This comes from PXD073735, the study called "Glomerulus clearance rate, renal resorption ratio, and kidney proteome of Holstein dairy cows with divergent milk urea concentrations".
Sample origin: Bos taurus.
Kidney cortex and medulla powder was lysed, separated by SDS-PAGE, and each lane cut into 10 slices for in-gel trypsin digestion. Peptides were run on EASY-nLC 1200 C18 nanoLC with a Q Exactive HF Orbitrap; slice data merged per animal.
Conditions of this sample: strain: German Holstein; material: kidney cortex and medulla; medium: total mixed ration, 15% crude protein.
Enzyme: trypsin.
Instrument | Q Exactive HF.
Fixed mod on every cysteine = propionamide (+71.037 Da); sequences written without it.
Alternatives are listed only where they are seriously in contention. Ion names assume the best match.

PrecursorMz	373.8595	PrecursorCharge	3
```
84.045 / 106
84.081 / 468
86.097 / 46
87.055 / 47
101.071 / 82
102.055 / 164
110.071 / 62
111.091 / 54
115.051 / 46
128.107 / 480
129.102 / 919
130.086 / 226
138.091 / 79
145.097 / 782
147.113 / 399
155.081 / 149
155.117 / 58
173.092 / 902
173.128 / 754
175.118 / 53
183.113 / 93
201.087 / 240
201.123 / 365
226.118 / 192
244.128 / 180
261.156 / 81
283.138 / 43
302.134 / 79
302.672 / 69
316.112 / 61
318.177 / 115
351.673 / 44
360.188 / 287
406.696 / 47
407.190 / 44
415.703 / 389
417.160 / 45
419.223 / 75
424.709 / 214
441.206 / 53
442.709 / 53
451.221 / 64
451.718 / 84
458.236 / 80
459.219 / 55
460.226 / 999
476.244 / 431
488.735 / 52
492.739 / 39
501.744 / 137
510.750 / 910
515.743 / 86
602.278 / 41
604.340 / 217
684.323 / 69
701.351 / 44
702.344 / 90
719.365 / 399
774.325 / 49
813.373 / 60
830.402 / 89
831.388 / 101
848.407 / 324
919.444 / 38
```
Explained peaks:
y1: 147.113
y2: 261.156
y3: 318.177
y4: 419.223
y5: 476.244
y6: 604.340
y6 2+: 302.672
y7: 719.365
y7 2+: 360.188
y8: 848.407
y8 2+: 424.709
y9: 919.444
y9 2+: 460.226
y10 2+: 510.750
b2: 201.123
b7: 701.351
y1-H2O: 129.102
y1-NH3: 130.086
y2-NH3: 244.128
y5-H2O: 458.236
y5-NH3: 459.219
y7-NH3: 702.344
y7-NH3 2+: 351.673
y8-H2O: 830.402
y8-NH3: 831.388
y8-H2O 2+: 415.703
y9-H2O 2+: 451.221
y9-NH3 2+: 451.718
y10-H2O 2+: 501.744
b2-H2O: 183.113
b7-NH3: 684.323
a2: 173.128
int(TA-CO): 145.097
int(TA-H2O): 155.081
int(TA): 173.092
int(AE): 201.087
int(TAE): 302.134
int(AED): 316.112
int(TAED): 417.160
imm. E-H2O: 84.045
imm. K-NH3: 84.081
imm. N: 87.055
imm. E: 102.055
Assignment: VTAEDKGTGNK, 99%
PTMs: none; Formula: C45H78N14O19; Calculated mass: 1118.5568 Da; Share of listed intensity explained: 87%; Cleavages seen: 10 of 10; Source protein: Endoplasmic reticulum chaperone BiP (HSPA5, Q0VCX2); Location: 512-522; Species: Bos taurus; Observed mass: 1118.557 Da; Order not shown by the fragments: none